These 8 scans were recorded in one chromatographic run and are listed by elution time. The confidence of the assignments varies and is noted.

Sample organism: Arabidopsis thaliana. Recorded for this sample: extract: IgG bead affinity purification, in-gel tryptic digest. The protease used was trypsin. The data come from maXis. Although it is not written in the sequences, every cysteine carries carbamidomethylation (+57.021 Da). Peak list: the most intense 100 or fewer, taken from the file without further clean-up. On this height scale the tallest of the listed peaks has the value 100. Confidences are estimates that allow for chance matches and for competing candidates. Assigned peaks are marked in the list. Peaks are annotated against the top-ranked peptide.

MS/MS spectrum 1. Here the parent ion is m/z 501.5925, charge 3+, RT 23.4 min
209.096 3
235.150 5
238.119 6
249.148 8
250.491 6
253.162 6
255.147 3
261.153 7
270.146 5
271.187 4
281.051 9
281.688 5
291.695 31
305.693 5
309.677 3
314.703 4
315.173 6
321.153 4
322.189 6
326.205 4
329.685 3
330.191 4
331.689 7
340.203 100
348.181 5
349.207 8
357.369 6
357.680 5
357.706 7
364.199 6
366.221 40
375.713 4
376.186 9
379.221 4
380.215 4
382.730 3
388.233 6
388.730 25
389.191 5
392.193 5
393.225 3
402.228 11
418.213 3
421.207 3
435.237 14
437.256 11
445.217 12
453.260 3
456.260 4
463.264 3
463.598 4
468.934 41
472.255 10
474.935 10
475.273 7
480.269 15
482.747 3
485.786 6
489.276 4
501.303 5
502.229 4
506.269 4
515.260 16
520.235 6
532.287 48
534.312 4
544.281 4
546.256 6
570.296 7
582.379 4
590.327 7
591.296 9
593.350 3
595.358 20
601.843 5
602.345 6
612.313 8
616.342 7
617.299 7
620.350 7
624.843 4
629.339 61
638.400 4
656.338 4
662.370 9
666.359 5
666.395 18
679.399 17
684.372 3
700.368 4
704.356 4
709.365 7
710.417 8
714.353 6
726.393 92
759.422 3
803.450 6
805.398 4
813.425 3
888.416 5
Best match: none found

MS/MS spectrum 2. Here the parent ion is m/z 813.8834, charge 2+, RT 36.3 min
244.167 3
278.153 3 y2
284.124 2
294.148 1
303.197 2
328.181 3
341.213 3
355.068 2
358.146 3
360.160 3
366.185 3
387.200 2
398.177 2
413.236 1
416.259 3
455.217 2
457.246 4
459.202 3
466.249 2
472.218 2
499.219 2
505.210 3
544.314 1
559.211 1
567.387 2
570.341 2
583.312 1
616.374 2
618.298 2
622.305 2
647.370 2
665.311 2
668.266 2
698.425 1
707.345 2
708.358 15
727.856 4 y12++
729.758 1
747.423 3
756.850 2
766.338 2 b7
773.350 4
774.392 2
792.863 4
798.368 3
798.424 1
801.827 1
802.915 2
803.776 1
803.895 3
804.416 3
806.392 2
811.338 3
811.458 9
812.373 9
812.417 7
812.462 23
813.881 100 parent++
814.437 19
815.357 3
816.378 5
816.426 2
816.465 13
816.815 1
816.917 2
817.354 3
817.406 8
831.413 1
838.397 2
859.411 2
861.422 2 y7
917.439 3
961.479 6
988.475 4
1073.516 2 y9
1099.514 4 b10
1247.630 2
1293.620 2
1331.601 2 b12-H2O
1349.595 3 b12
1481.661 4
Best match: GDQPRPDVSFYSMK, probability 0.60 / something else, probability 0.40

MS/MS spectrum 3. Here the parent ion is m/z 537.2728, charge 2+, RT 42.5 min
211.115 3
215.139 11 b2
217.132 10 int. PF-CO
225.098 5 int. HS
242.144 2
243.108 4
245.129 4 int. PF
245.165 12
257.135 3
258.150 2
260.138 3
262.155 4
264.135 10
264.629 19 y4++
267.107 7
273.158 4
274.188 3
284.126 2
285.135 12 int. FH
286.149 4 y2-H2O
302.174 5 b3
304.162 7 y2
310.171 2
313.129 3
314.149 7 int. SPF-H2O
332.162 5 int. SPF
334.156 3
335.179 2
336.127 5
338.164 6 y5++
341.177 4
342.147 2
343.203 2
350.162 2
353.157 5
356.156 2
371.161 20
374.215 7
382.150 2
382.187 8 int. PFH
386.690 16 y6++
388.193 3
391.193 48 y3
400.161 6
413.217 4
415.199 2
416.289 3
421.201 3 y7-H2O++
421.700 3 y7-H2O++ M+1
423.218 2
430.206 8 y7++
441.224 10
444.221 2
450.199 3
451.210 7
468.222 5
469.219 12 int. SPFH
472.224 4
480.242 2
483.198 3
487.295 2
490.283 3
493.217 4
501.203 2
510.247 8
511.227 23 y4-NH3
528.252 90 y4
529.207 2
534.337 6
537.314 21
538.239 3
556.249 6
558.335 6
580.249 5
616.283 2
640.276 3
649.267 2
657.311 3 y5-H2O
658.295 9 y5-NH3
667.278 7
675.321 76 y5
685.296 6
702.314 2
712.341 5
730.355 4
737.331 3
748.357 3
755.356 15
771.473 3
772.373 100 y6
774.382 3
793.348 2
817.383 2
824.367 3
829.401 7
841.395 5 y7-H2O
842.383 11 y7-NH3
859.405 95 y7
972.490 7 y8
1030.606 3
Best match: TLSPFHSER, probability 0.99

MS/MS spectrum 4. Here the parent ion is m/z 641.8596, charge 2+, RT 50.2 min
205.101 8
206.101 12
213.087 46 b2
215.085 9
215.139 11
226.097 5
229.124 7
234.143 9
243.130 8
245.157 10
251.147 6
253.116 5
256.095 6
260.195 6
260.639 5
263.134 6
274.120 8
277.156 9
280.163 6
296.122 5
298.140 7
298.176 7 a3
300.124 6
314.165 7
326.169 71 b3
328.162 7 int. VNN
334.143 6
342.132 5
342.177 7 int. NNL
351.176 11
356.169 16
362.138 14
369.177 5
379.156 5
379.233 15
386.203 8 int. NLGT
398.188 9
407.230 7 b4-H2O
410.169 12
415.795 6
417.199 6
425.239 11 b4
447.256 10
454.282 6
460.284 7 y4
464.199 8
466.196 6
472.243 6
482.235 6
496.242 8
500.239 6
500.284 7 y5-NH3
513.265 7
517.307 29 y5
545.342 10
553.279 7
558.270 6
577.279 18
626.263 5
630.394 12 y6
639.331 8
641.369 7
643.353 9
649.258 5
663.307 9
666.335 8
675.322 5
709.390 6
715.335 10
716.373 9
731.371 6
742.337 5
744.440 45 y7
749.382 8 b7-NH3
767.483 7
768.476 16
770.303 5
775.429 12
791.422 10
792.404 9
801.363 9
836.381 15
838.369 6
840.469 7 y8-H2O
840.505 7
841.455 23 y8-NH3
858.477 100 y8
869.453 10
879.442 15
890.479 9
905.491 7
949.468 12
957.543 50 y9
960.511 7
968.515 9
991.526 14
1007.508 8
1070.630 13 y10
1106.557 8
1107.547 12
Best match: [Delta:H(2)C(2)]-ADLVNNLGTIAR, probability 0.85 / something else, probability 0.15

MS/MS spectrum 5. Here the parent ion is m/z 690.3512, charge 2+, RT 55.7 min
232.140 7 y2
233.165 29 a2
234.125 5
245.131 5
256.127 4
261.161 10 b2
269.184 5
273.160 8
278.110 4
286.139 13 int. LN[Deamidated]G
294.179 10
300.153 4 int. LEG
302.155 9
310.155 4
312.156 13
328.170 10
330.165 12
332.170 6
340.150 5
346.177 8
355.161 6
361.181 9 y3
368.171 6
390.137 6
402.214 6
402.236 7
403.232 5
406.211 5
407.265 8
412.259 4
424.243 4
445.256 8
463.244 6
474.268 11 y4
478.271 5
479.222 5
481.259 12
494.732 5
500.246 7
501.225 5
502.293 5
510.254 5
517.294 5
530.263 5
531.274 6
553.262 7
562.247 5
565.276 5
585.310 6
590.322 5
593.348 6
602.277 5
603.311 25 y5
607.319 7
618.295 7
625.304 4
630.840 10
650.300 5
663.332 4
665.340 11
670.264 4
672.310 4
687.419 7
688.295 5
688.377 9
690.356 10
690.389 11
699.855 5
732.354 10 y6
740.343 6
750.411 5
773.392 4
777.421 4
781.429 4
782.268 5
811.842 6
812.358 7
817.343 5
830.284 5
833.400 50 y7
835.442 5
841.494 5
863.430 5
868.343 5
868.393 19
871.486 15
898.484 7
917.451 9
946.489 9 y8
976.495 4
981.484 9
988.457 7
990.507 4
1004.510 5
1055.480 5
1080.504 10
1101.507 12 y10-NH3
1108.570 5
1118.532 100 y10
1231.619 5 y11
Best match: FLN[Deamidated]GLTEELEGR at M+1, probability 0.90

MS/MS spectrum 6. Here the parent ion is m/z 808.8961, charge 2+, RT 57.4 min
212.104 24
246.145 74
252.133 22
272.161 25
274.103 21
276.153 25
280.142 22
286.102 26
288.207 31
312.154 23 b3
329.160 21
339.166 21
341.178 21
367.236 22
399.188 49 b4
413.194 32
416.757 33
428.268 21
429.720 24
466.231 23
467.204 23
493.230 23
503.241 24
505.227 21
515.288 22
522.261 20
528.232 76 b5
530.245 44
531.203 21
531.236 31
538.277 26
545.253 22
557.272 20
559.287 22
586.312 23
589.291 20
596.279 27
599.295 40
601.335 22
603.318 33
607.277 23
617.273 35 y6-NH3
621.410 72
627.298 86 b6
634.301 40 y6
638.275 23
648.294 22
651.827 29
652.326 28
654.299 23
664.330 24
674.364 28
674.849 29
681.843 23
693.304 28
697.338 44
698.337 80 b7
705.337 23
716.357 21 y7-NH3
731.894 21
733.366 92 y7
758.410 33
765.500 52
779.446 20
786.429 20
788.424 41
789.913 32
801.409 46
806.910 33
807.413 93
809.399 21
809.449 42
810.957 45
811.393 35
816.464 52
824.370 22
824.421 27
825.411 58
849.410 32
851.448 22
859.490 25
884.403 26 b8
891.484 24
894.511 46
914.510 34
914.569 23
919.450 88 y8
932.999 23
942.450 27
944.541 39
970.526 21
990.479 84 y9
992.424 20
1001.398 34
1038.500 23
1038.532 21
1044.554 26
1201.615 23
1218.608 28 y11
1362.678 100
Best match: [Delta:H(2)C(2)]-LGDSEVAWVDSEVGK, probability 0.85 / something else, probability 0.15

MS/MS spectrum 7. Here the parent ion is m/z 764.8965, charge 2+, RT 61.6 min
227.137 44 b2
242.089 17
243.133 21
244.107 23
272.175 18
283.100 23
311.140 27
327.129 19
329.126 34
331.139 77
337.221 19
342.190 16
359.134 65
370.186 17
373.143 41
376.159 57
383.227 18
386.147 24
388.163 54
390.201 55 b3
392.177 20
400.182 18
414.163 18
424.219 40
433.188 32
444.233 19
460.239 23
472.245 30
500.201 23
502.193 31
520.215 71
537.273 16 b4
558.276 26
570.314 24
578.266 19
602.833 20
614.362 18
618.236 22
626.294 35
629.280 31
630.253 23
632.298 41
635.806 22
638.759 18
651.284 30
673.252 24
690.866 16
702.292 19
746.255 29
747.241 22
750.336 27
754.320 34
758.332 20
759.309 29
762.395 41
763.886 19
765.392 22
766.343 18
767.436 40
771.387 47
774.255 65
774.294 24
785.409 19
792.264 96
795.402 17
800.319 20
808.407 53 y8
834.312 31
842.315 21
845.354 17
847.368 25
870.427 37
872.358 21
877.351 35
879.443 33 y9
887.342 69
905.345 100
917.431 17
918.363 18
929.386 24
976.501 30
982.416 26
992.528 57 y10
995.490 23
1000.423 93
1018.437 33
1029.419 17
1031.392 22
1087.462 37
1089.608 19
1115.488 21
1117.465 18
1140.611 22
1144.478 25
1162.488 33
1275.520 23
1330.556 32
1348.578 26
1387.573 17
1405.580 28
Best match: [Acetyl]-AIYFIASDSITSAK, probability 0.40 / something else, probability 0.60

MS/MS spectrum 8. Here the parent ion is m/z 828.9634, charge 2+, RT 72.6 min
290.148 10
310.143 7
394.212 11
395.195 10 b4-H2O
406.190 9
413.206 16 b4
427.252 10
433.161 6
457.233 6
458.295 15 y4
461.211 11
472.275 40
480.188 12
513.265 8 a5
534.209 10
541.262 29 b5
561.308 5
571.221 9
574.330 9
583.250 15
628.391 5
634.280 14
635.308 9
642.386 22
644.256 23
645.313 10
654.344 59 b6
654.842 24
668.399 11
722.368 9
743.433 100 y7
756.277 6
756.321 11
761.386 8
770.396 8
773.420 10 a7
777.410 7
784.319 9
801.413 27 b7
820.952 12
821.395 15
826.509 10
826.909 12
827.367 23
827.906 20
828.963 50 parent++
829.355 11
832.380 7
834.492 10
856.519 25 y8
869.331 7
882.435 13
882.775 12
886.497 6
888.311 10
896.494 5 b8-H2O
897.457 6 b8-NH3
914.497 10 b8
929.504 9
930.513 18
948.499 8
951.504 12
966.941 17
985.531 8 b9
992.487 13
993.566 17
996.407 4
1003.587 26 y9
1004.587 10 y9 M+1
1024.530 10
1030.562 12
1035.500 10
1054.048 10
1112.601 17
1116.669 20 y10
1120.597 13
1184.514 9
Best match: [Delta:H(2)C(2)]-LGTDQLFIAVDPLTK, probability 0.85 / something else, probability 0.15